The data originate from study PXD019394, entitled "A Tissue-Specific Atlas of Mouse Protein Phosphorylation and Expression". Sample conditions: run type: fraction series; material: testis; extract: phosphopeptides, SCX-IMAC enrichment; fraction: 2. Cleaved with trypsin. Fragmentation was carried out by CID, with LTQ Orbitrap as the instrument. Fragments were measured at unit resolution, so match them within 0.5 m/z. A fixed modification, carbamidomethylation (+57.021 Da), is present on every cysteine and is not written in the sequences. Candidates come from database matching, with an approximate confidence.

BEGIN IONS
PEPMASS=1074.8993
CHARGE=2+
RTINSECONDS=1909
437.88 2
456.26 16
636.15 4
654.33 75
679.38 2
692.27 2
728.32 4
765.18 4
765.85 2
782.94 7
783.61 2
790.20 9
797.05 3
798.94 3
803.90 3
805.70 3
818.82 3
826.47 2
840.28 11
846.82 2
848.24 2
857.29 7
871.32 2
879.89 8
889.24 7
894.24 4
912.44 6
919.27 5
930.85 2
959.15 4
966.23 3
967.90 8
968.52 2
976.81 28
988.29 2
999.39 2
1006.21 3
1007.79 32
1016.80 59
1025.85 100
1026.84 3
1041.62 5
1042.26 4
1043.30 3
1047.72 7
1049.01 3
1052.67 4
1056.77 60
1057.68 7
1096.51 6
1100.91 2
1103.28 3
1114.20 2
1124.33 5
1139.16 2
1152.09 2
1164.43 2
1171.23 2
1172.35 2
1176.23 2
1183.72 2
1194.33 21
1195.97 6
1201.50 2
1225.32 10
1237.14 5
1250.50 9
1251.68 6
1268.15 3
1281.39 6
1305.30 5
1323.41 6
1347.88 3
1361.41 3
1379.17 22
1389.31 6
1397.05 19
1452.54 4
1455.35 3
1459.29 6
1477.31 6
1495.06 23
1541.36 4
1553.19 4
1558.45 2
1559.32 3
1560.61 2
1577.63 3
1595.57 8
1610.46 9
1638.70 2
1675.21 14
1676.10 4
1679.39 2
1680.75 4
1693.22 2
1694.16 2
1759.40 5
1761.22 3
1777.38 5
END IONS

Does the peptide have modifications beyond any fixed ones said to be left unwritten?
Yes. Modification list: phosphorylation on S4 and phosphorylation on S9.

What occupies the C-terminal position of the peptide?
Residue: arginine (R).

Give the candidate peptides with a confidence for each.
ELES[Phospho]GTEES[Phospho]DEEPTPSPR
Assignment confidence: 0.95

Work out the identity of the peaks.
* 1025.85 = precursor-H3PO4(2+)
* 654.33 = y6
* 1495.06 = b12
* 1194.33 = y10
* 456.26 = y4
* 1675.21 = b14-H2O
* 840.28 = y15-H3PO4(2+)
* 1225.32 = y11-H3PO4
* 1610.46 = y14
* 1595.57 = b14-H3PO4
* 857.29 = b8-H3PO4
* 912.44 = y8
* 1323.41 = y11
* 1096.51 = y10-H3PO4
* 1477.31 = b12-H2O
* 1759.40 = y15-H2O
* 1305.30 = y11-H2O
* 1777.38 = y15
* 1237.14 = b10
* 765.18 = y7-H2O
* 1676.10 = b14-H2O isotope
* 636.15 = y6-H2O
* 1452.54 = y12
* 894.24 = y8-H2O
* 1455.35 = y13-H3PO4
* 1268.15 = b11-H3PO4
* 1139.16 = b10-H3PO4
* 1679.39 = y15-H3PO4

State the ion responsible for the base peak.
The ion precursor-H3PO4(2+) accounts for m/z 1025.85: the whole peptide after loss of phosphoric acid.

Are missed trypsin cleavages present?
It has none.

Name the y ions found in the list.
y4, y6, y8, y10, y11, y12, y14 and y15.